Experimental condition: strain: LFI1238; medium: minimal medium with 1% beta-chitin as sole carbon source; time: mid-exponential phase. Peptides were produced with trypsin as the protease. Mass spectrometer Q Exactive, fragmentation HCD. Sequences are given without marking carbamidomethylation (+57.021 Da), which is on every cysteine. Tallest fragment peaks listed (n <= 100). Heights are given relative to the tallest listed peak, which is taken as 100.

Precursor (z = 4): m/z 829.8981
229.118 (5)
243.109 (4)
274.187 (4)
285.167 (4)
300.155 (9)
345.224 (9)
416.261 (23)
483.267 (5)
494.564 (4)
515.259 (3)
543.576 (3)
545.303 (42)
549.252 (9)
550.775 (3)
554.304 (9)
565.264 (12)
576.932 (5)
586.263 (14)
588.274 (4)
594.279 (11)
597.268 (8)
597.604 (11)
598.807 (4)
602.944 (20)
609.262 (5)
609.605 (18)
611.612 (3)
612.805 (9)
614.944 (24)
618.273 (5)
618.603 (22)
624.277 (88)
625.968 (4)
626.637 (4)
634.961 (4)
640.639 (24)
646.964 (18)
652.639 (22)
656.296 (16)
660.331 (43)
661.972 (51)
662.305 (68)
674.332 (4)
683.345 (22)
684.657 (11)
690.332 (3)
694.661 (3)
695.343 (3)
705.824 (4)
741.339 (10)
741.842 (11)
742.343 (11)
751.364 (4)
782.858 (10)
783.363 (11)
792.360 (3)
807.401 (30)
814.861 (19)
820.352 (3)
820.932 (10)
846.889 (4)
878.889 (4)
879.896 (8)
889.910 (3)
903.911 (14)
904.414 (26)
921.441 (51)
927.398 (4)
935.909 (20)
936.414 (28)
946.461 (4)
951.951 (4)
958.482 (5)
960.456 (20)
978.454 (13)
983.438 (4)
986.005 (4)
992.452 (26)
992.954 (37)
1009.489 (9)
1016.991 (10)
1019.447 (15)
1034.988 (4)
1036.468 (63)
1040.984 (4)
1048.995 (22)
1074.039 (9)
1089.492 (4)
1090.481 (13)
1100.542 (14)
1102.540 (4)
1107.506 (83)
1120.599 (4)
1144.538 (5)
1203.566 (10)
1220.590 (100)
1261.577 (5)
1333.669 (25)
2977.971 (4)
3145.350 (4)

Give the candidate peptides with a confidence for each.
RQPTAEM(ox)KADHEAM(ox)QNLILADNFDEAAVR
Conf.: 0.99

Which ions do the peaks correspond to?
1220.590 = y11, 624.277 = b16^3, 1107.506 = y10, 662.305 = b17^3 M+1, 1036.468 = y9, 921.441 = y8, 661.972 = b17^3, 660.331 = y6, 545.303 = y5, 992.954 = b17^2 M+1, 807.401 = y7, 936.414 = b16^2 M+1, 992.452 = b17^2, 904.414 = y8-NH3, 1333.669 = y12, 416.261 = y4, 683.345 = b6, 1048.995 = b18^2, 935.909 = b16^2, 814.861 = b14^2, 1019.447 = y9-NH3, 586.263 = b15^3, 1090.481 = y10-NH3, 742.343 = b13^2 M+2, 741.842 = b13^2 M+1, 1203.566 = y11-NH3, 741.339 = b13^2, 1009.489 = y18-H2O^2, 300.155 = int. LAD, 554.304 = b5, 345.224 = y3, 958.482 = b8, 1144.538 = b10, 483.267 = b4, 285.167 = b2, 927.398 = b16-NH3^2, 1089.492 = y10-H2O, 243.109 = int. QN, 983.438 = b17-H2O^2, 705.824 = b12^2, 274.187 = y2, 878.889 = b15^2, 494.564 = b13^3, 543.576 = b14^3, 515.259 = b9^2